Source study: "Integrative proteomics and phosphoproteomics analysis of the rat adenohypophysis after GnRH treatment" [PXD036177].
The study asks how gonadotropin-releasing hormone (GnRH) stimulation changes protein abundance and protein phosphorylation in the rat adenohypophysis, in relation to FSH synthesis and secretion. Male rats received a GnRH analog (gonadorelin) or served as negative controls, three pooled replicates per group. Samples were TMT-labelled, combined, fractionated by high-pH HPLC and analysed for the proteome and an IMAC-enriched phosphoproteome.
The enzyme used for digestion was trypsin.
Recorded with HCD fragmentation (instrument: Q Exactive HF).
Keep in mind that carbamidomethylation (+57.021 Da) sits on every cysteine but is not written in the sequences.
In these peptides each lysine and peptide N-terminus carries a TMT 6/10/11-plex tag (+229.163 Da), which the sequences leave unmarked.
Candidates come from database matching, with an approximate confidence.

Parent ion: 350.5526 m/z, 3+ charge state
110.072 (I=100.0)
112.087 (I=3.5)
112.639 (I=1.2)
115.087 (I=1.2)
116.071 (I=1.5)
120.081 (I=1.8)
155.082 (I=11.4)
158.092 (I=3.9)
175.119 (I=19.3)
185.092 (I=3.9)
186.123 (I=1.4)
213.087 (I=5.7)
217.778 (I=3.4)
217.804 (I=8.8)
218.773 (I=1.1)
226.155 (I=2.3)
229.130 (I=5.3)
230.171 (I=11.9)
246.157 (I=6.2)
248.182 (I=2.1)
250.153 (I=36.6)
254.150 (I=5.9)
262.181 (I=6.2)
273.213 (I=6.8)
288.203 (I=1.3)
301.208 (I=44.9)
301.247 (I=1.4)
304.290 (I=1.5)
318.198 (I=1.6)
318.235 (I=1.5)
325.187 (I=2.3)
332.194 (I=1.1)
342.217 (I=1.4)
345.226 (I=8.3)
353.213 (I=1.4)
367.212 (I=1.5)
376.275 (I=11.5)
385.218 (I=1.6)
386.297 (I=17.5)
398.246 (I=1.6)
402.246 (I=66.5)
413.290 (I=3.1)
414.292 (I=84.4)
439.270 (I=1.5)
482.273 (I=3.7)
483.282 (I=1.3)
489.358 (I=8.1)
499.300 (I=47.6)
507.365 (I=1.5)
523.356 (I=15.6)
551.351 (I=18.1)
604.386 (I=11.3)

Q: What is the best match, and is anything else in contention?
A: ALHPGVAR
Probability: 99%

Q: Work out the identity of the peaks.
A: 175.119 y1 +R, 246.157 y2 +A, 345.226 y3 +V, 402.246 y4 +G, 499.300 y5 +P, 250.153 y5^2, 301.208 b1 +A, 414.292 b2 +L, 551.351 b3 +H, 353.213 b5^2 +PG, 158.092 y1-NH3, 229.130 y2-NH3, 385.218 y4-NH3, 482.273 y5-NH3, 273.213 a1, 386.297 a2, 523.356 a3, 155.082 internal-PG, 254.150 internal-PGV, 325.187 internal-PGVA, 110.072 imm H, 112.087 imm R-NH3, 230.171 whole tag

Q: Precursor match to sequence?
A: Calculated m/z 350.5521 implies an error of +1.4 ppm.

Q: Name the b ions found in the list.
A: b1, b2, b3 and b5.

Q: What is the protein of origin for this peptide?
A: Retinol dehydrogenase 13 (ENSRNOG00000062480, A0A8I6AG15), residues 227 to 234 (other genes whose proteins hold it: 1).